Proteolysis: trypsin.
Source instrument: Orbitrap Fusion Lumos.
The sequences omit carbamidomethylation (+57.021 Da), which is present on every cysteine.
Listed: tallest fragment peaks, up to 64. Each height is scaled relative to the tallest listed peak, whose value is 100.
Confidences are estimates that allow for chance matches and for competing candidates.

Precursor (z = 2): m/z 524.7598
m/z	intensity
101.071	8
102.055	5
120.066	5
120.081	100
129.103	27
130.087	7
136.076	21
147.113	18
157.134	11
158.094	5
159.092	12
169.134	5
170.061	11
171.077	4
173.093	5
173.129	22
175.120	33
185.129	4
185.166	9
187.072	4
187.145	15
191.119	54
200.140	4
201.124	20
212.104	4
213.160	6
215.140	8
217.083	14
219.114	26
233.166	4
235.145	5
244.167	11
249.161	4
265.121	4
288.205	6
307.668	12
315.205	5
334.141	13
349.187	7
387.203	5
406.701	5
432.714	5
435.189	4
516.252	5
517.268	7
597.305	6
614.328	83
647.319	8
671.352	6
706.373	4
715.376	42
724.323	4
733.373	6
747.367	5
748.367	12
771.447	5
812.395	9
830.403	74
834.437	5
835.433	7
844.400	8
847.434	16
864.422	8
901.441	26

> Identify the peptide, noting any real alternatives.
{"FAN[Deamidated]TPNLDR": "99%"}

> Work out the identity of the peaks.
{"Imm-F": 120.081, "y1-NH3": 158.094, "y1": 175.120, "internal AN[Deamidated]": 187.072, "a2": 191.119, "internal PN": 212.104, "internal N[Deamidated]T": 217.083, "b2": 219.114, "y5²⁺": 307.668, "b3": 334.141, "y6-H2O²⁺": 349.187, "y7-H2O²⁺": 406.701, "b4": 435.189, "y5-NH3": 597.305, "y5": 614.328, "y6": 715.376, "y7-H2O": 812.395, "y7": 830.403, "y8": 901.441}

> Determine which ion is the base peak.
The identity of the m/z 120.081 peak is Imm-F: the immonium ion of phenylalanine.

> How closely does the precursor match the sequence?
The error is +6.2 ppm relative to the theoretical m/z of 524.7565.

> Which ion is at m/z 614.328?
Peak m/z 614.328 -> y5: the last 5 residues (PNLDR), charge 1+.

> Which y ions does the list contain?
y1, y5, y6, y7 and y8.